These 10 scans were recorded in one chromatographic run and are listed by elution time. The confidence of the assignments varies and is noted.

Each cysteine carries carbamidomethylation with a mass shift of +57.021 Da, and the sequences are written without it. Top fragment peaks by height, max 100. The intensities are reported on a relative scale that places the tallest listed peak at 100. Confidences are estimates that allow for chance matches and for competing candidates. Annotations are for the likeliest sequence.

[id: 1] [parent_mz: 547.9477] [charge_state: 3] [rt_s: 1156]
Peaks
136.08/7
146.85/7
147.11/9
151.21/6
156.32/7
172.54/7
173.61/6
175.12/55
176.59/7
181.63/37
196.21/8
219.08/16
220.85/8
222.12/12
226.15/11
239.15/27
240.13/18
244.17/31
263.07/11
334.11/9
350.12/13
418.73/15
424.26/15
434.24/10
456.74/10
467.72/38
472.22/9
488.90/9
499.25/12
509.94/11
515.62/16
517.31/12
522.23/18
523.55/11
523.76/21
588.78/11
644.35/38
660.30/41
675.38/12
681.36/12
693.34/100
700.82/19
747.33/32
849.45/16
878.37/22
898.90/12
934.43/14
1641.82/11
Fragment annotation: none made
Assignment: none found

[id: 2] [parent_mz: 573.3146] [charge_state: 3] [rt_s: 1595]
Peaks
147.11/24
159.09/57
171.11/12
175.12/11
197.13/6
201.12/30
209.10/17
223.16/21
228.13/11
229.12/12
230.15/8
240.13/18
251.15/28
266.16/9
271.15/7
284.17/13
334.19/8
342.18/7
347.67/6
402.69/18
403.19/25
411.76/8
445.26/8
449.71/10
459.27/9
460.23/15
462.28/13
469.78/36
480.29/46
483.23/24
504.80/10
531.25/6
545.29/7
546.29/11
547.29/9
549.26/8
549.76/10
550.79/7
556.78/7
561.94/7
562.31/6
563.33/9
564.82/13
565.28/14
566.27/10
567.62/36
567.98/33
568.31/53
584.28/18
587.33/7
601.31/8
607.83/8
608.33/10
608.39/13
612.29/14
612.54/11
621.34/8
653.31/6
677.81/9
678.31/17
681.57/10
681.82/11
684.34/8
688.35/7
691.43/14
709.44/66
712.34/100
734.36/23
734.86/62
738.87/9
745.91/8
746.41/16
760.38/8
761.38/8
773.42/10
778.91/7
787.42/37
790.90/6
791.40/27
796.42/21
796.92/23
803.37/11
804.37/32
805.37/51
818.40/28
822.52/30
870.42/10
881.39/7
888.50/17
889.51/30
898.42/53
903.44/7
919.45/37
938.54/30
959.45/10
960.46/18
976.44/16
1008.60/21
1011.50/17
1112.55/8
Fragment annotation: none made
Assignment: no reliable match
A peptide near this m/z would explain some peaks: RNPDTQWITKPVHK (3+), giving y1 147.11, b2 271.15, y2 284.17, y4 480.29, b4 483.23, b5 584.28, y5 608.39, y6 709.44, b6 712.34, y7 822.52, b7 898.42, y8 1008.60, b8 1011.50, b9 1112.55

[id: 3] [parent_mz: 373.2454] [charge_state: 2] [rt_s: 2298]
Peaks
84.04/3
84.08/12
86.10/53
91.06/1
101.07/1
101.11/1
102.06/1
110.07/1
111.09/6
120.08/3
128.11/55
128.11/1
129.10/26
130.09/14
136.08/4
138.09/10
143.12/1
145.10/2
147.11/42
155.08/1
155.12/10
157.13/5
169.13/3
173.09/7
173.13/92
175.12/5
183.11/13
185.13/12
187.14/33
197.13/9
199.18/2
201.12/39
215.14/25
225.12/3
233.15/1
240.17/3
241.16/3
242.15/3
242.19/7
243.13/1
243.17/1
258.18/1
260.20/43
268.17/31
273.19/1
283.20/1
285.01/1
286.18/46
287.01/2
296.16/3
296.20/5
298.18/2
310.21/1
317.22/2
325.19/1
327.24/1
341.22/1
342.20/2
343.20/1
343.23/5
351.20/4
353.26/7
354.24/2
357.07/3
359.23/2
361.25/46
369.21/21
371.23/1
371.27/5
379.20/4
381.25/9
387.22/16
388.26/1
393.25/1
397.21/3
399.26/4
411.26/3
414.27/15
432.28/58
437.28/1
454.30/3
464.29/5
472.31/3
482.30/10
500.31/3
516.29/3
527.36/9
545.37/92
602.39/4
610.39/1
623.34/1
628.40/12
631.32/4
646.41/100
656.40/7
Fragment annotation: none made
Assignment: no confident match

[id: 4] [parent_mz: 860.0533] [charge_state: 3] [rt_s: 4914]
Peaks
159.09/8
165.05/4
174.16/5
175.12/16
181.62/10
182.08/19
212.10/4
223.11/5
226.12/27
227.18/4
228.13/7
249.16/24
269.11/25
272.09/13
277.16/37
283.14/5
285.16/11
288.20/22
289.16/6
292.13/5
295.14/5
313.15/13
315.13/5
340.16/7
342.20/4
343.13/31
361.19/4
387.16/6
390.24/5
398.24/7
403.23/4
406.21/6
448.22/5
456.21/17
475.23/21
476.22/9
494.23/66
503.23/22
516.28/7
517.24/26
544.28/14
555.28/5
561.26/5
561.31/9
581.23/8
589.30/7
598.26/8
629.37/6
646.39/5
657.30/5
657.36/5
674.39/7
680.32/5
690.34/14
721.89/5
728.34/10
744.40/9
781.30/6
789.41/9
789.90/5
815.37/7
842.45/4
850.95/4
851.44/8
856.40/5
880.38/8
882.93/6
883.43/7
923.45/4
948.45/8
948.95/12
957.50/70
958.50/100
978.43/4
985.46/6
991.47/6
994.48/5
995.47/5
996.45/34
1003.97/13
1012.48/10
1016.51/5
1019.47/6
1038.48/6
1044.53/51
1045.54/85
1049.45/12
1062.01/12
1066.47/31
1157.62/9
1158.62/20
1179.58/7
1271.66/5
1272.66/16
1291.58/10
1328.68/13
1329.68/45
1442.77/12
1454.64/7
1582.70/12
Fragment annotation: none made
Assignment: unassigned
A peptide near this m/z would explain some peaks: LYIGNLSPAVTADDLR (2+), giving y1 175.12, b2 277.16, y2 288.20, b3 390.24, y3 403.23, b5 561.31, y5 589.30, b6 674.39, y6 690.34, y7 789.41, y9 957.50, y10 1044.53, y11 1157.62, y12 1271.66, y13 1328.68

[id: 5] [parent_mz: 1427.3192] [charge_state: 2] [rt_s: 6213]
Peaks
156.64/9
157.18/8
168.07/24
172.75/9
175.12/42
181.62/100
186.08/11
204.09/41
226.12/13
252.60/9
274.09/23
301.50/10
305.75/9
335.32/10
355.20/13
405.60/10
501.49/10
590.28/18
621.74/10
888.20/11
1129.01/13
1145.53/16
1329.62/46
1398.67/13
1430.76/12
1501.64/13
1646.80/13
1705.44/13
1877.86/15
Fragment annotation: none made
Assignment: none found

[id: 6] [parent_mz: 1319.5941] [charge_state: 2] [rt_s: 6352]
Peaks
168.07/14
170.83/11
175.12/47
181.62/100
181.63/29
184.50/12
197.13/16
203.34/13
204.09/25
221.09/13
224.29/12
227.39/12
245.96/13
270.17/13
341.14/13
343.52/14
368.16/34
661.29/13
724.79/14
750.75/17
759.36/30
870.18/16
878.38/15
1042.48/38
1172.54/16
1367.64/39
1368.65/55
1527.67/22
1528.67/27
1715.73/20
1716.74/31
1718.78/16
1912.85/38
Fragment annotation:
| m/z | ion |
|---|---|
| 175.12 | y1 |
| 759.36 | y6 |
| 1042.48 | y9 |
| 1367.64 | y12 |
| 1527.67 | y13 |
| 1715.73 | y15 |
| 221.09 | b2 |
| 368.16 | b3 |
| 1368.65 | y12 M+1 |
| 1528.67 | y13 M+1 |
| 1716.74 | y15 M+1 |
Assignment: GYFMLDPVGMCPVEPADVCPMPR
ID confidence: very likely, 90%

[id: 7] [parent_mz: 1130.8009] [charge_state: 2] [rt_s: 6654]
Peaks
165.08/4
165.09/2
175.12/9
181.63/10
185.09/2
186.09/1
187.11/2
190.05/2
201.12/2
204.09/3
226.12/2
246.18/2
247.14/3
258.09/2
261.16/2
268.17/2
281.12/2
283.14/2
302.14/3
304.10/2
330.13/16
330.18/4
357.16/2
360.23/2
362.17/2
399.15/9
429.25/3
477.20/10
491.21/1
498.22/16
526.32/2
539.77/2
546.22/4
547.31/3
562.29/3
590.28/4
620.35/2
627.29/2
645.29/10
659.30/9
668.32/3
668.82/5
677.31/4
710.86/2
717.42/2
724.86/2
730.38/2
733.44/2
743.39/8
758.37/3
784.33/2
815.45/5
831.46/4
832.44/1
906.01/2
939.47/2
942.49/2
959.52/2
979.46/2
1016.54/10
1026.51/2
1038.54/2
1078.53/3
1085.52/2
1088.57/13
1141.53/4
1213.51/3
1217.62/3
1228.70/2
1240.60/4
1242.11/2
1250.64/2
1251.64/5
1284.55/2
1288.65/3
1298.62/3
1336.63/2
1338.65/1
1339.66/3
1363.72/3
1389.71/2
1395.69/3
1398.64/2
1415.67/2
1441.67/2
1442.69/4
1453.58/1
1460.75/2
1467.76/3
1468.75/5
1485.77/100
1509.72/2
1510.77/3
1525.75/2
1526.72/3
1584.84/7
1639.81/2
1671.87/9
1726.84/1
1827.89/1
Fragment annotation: none made
Assignment: no reliable match

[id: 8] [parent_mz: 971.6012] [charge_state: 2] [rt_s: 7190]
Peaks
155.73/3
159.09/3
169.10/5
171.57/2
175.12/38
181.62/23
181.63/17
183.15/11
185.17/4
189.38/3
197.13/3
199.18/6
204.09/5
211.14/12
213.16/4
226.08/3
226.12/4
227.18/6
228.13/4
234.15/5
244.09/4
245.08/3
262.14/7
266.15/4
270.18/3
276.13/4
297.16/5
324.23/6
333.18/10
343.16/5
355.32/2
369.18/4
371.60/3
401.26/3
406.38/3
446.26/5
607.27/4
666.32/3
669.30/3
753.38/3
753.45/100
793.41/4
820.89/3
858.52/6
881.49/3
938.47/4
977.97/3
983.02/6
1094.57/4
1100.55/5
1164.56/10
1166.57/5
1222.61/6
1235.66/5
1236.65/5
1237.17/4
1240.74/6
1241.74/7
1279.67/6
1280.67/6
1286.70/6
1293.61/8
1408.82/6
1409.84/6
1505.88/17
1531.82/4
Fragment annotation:
| m/z | ion |
|---|---|
| 175.12 | y1 |
| 1240.74 | y11 |
| 1408.82 | y13 |
| 1505.88 | y14 |
| 753.45 | y14^2+ |
| 858.52 | y16^2+ |
| 227.18 | b2 |
| 324.23 | b3 |
| 199.18 | a2 |
| 266.15 | internal PPA |
| 1241.74 | y11 M+1 |
| 1409.84 | y13 M+1 |
Assignment: LIPLPPAPFPQIVTALVR
ID confidence: likely, 70%
Runners-up: none of these (long shot, 30%)

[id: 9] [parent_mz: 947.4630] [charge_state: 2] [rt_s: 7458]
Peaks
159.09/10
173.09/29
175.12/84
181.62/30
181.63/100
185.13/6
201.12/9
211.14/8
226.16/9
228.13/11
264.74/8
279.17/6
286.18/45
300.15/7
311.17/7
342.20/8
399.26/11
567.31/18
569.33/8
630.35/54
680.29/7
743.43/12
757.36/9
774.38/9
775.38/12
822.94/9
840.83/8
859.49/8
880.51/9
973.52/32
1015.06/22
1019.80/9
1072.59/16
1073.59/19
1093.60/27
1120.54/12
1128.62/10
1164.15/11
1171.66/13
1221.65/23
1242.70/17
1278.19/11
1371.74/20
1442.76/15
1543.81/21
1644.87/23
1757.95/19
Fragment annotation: none made
Assignment: no peptide assigned
A peptide near this m/z would explain some peaks: TALLDAAGVASLLTTAEAVVTEIPKEEK (3+), giving b2 173.09, b3 286.18, b4 399.26, y5 630.35, y6 743.43, y8 973.52, y9 1072.59, y10 1171.66, y11 1242.70, y12 1371.74, y15 1644.87, y16 1757.95

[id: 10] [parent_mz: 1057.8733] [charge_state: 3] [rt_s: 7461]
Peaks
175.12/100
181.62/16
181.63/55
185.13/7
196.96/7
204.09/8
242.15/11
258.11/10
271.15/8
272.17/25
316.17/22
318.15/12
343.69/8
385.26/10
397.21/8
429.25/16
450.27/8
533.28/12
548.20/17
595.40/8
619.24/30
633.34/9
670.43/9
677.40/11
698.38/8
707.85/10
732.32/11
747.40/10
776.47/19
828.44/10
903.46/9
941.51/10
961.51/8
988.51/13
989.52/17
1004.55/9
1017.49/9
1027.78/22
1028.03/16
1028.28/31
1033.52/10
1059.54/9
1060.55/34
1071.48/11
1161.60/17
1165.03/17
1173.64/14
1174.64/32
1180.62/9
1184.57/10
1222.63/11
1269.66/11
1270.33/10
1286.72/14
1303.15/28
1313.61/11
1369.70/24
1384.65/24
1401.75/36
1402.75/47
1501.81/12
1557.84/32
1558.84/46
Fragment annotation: none made
Assignment: no confident match

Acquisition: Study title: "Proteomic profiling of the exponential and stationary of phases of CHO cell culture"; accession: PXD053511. Origin (species): Cricetulus griseus. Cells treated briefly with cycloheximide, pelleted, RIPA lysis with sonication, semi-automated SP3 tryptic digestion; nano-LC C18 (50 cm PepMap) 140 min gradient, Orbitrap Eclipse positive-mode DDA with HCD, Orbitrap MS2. The sample: strain: CHO-K1GS (non-antibody producing); material: cell pellet; medium: CD FortiCHO with 4 mM L-glutamine; treatment: cycloheximide before harvest; dose: 100 µg/ml for 5 min; time: 96 h (exponential phase). Peptides were produced with trypsin as the protease. Fragment spectra were generated by HCD and measured on Orbitrap Eclipse.